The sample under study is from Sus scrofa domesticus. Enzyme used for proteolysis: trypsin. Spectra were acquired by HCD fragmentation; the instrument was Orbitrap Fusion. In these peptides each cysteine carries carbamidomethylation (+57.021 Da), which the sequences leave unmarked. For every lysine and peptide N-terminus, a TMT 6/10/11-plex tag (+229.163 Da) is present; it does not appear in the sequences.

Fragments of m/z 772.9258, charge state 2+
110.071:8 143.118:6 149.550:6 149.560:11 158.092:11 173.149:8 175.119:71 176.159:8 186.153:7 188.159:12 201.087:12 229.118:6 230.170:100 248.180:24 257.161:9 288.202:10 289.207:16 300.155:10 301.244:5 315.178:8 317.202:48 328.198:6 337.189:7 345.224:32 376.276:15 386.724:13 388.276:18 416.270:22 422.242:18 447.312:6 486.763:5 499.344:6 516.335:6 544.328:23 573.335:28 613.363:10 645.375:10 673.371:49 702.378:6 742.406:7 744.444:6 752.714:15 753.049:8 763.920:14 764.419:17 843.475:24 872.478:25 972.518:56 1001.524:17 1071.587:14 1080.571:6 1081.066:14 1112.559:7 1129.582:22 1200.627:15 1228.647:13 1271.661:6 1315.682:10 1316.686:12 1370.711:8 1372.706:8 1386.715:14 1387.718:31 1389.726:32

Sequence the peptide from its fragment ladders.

The neutral mass calculated from the precursor m/z 772.9258 and charge 2+ is 1543.837 Da.

y series, reading in from the C-terminus, initial value water plus a proton (19.018):
y1 175.119: +156.101 = R
y3 345.224: +170.105 = a gap (could be A + V, or G + L/I, in either order)
y5 573.335: +228.111 = a gap (could be D + L/I, or E + V, or M + P, in either order)
y6 702.378: +129.043 = E
y8 872.478: +170.100 = a gap (could be A + V, or G + L/I, in either order)
y9 1001.524: +129.046 = E
y10 1129.582: +128.058 = Q
y11 1228.647: +99.065 = V
The whole peptide (MH+) lies 316.20 above the last y ion, matching S with the terminal +229.16

b fragments, read from the N-terminus, starting with one proton (1.007):
b1 317.202: +316.195 = S with the terminal +229.16
b2 416.270: +99.068 = V
b3 544.328: +128.058 = Q
b4 673.371: +129.043 = E
b6 843.475: +170.104 = a gap (could be A + V, or G + L/I, in either order)
b7 972.518: +129.043 = E
b8 1071.587: +99.069 = V
b9 1200.627: +129.040 = E
b10 1271.661: +71.034 = A
MH+ - H2O - last b ion: 255.17 = a gap (could be R + V, in either order)

Joining the ladders at b 1271.661 and y 175.119: 99.07 = V

The steps fix SVQE(170.104 Da)EVEAVR, where a mass stands for residues that they leave open.

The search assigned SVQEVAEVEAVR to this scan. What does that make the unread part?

Gap 170.104 -> VA (170.106)
The whole peptide comes to 1543.841 Da, against 1543.837 measured.

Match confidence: 99%
Marked peaks: 230.170 (whole tag) | 175.119 (y1) | 972.518 (b7) | 673.371 (b4) | 317.202 (b1) | 345.224 (y3) | 573.335 (y5) | 872.478 (y8) | 843.475 (b6) | 544.328 (b3) | 1129.582 (y10) | 416.270 (b2) | 388.276 (a2) | 1001.524 (y9) | 764.419 (prec-NH3 2+) | 289.207 (a1) | 1200.627 (b9) | 763.920 (prec-H2O 2+) | 1071.587 (b8) | 1228.647 (y11) | 201.087 (int AE) | 158.092 (y1-NH3) | 300.155 (int EVA) | 645.375 (a4) | 257.161 (y2-NH3) | 1112.559 (y10-NH3) | 1271.661 (b10) | 516.335 (a3) | 702.378 (y6) | 328.198 (y3-NH3) | 229.118 (int EV)